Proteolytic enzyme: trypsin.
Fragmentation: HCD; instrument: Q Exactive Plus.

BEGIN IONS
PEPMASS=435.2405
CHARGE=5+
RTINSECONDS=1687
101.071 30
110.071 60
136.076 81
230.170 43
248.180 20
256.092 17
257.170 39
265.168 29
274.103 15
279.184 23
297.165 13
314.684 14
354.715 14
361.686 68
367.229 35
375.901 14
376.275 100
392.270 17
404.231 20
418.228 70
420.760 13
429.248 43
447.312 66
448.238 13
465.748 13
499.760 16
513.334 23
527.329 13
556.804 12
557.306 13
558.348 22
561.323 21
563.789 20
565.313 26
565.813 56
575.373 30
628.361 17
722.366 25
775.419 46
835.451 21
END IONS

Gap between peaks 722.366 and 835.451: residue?
A gap of 113.085 fits leucine or isoleucine (L/I), residue mass 113.084.

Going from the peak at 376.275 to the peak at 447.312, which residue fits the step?
Taking the difference yields 71.037, in agreement with alanine (A), residue mass 71.037.

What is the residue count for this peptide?
15 residues in total.

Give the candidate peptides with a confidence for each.
[+229.1629]-HPEEIYQVGDTVQAK[+229.1629], probability 99%

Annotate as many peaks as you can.
376.275 is y1, 447.312 is y2, 575.373 is y3, 367.229 is b1, 297.165 is b3^2, 722.366 is b4, 361.686 is b4^2, 835.451 is b5, 418.228 is b5^2, 499.760 is b6^2, 563.789 is b7^2, 558.348 is y3-NH3, 256.092 is internal GDT-H2O, 274.103 is internal GDT, 101.071 is imm(Q), 110.071 is imm(H), 136.076 is imm(Y), 230.170 is intact tag

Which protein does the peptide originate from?
Small ribosomal subunit protein bS1 (DQK91_03295, A0A6P1ZKT8), residues 420 to 434.